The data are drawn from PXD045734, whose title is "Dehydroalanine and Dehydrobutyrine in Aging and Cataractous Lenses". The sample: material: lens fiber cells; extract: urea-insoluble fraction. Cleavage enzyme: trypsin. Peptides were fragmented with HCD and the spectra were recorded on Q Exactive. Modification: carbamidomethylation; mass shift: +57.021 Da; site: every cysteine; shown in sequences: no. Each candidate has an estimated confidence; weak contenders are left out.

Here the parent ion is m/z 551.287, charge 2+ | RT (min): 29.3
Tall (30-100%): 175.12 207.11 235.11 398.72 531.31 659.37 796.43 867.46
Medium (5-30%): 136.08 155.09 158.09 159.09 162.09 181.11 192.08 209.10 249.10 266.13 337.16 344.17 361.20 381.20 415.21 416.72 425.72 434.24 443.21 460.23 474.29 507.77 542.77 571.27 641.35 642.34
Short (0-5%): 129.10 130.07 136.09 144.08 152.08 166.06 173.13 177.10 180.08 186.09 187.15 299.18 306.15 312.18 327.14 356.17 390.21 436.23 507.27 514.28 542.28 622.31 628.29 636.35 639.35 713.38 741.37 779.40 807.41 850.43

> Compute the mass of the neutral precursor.
Neutral mass: 1100.559 Da; formula: (m/z − 1.00728) × 2.

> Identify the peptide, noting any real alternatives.
1) SFAHQGLWR, 0.99

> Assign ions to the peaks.
  158.09 y1-NH3
  159.09 imm(W)
  175.12 y1
  181.11 internal AH-CO
  186.09 internal QG
  207.11 a2
  209.10 internal AH
  235.11 b2
  266.13 internal HQ
  299.18 internal QGL
  306.15 b3
  337.16 internal AHQ
  344.17 y2-NH3
  356.17 internal FAH
  361.20 y2
  390.21 y6-NH3^2
  398.72 y6^2
  415.21 a4
  425.72 y7-NH3^2
  434.24 y7^2
  436.23 internal HQGL
  443.21 b4
  474.29 y3
  507.77 y8^2
  514.28 y4-NH3
  531.31 y4
  542.28 prec-H2O^2
  542.77 prec-NH3^2
  571.27 b5
  628.29 b6
  642.34 y5-NH3
  659.37 y5
  713.38 a7
  741.37 b7
  779.40 y6-NH3
  796.43 y6
  850.43 y7-NH3
  867.46 y7

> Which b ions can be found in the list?
b2, b3, b4, b5, b6 and b7.